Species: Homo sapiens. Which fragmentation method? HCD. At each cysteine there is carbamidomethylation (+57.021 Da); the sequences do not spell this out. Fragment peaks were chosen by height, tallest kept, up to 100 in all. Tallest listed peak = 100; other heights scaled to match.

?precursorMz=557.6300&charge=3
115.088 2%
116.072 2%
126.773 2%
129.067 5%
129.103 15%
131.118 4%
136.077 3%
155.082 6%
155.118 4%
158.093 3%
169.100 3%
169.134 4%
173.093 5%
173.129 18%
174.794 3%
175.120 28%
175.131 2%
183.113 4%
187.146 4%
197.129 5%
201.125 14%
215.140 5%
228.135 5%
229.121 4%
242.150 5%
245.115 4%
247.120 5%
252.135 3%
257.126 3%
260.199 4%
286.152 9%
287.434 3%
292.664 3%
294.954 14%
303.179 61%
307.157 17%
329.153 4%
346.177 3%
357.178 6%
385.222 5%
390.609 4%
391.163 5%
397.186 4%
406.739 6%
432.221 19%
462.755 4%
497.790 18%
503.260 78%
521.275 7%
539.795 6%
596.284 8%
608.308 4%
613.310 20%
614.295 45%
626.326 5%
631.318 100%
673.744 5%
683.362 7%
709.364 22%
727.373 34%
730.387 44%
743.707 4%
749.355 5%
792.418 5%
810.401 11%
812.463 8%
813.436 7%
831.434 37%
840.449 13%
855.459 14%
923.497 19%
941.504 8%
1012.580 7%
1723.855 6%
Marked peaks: y1 (175.120), y2 (303.179), y3 (432.221), y4 (503.260), y4++ (252.135), y5 (631.318), y6 (730.387), y7 (831.434), b2 (229.121), b3 (385.222), b6 (626.326), b7 (727.373), b8 (840.449), b9 (941.504), y1-NH3 (158.093), y2-NH3 (286.152), y5-H2O (613.310), y5-NH3 (614.295), y5-H2O++ (307.157), y6-NH3++ (357.178), y7-H2O (813.436), b5-H2O (521.275), b6-H2O (608.308), b7-H2O (709.364), b9-H2O (923.497), a2 (201.125), a8 (812.463), int(GP) (155.082), int(TL-CO) (187.146), int(TL-H2O) (197.129), int(TL) (215.140), int(VQ) (228.135)
Suggested sequence: LDRGPSTLTVQAEQR - probable
Modified residues: none
Calculated mass: 1669.8747 Da
Explained intensity: 72%
Source protein: Transmembrane protein 200A (TMEM200A, Q86VY9)